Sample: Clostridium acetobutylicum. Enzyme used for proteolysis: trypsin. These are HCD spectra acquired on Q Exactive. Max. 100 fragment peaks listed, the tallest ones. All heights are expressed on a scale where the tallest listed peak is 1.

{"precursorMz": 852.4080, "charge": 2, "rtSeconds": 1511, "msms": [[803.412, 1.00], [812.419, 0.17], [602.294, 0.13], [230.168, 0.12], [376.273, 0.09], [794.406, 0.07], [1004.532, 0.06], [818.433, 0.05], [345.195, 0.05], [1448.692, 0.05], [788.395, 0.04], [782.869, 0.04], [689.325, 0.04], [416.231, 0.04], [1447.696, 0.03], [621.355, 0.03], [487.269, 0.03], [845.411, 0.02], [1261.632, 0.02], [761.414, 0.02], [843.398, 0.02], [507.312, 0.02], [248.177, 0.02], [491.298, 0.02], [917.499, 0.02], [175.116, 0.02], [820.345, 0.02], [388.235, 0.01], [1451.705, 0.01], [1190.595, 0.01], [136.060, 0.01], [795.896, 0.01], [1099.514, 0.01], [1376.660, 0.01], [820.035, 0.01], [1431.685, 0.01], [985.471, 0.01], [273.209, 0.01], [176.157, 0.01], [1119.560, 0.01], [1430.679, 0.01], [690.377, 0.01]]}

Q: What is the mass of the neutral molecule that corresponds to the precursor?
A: The calculation (m/z − 1.00728) × 2 returns 1702.801 Da.

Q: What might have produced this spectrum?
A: [TMT6plex]-DAADSVGAS[Phospho]NMK[TMT6plex] (confidence 99%)

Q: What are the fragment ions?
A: 230.168 intact tag, 345.195 b1, 376.273 y1, 388.235 a2, 416.231 b2, 487.269 b3, 507.312 y2, 602.294 b4, 621.355 y3, 689.325 b5, 690.377 y4-H3PO4, 761.414 y5-H3PO4, 788.395 b6, 803.412 precursor-H3PO4 2+, 818.433 y6-H3PO4, 843.398 precursor-H2O 2+, 845.411 b7, 917.499 y7-H3PO4, 985.471 b9-H3PO4, 1004.532 y8-H3PO4, 1099.514 b10-H3PO4, 1119.560 y9-H3PO4, 1190.595 y10-H3PO4, 1261.632 y11-H3PO4

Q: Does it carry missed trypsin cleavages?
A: Missed cleavages: none.

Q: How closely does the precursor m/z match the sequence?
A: The expected m/z is 852.4074, making the error +0.7 ppm.